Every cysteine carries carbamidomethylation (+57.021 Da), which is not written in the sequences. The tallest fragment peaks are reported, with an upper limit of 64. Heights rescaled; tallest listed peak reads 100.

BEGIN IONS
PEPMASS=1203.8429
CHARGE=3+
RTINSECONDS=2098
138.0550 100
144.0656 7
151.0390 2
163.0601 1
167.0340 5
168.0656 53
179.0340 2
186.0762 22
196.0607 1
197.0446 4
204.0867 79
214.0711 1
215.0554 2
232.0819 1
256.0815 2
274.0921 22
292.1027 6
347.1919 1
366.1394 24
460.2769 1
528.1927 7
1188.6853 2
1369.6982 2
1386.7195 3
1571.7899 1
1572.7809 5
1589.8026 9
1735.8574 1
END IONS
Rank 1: no peptide assigned
Measured neutral mass: 3608.507 Da

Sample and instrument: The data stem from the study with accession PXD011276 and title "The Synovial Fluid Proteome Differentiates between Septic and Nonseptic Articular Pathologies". Sampled organism(s): Equus caballus. Experimental condition: material: synovial fluid; health: osteochondrosis; extract: ProteoMiner low-abundance protein enrichment, on-bead tryptic digest. Protease: trypsin. Run on Q Exactive.